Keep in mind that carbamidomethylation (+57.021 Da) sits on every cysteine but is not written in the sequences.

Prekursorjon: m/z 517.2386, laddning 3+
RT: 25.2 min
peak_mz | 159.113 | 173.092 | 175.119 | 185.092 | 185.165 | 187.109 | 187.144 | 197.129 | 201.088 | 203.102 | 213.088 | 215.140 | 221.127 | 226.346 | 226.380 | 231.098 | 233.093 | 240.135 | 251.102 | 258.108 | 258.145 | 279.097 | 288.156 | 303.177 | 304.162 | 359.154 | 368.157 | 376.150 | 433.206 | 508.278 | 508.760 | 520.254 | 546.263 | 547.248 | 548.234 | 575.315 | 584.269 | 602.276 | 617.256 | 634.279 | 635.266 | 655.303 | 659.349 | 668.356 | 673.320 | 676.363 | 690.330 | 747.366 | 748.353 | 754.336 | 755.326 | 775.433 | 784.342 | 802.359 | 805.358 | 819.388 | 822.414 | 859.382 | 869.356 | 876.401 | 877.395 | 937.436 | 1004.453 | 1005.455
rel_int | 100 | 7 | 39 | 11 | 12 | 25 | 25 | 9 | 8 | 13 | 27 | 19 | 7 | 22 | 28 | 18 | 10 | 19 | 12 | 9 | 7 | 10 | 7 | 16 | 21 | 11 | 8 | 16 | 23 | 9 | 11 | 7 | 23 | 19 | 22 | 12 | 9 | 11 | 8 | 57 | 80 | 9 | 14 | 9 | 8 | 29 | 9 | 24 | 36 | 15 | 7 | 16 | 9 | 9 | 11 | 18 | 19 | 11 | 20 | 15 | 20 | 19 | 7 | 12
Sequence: SVTEQGAELSN[Deamidated]EER
Chance of being right: 0.95
Modified residues: deamidation on N11 | Monoisotopic mass: 1548.6904 Da | Intensity explained: 41% | Bonds covered: 11 of 13 | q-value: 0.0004 | Source protein: 14-3-3 protein zeta/delta (YWHAZ, P63104) | Precursor neutral mass: 1548.694 Da | Order not fixed by the main ion series: S1-V2, E4-Q5
What each peak is:
y_1	175.119
y_2	304.162
y_3	433.206
y_4	548.234
y_5	635.266
y_6	748.353
y_7	877.395
y_9	1005.455
b_2	187.109
b_3	288.156
b_6	602.276
b_7	673.320
b_8	802.359
y_5-H2O	617.256
y_7-H2O	859.382
b_6-H2O	584.269
b_7-H2O	655.303
b_8-H2O	784.342
a_2	159.113
GAE internal	258.108

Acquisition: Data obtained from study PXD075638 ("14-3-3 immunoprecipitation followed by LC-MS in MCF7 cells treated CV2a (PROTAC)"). Sample species: Homo sapiens. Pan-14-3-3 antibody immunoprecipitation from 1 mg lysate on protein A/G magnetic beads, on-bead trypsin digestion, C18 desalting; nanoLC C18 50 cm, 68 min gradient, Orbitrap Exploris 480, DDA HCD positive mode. Experimental condition: strain: MCF7; material: cells; extract: pan-14-3-3 immunoprecipitation. The digest was prepared with trypsin. Acquisition details: instrument Orbitrap Exploris 480, fragmentation HCD.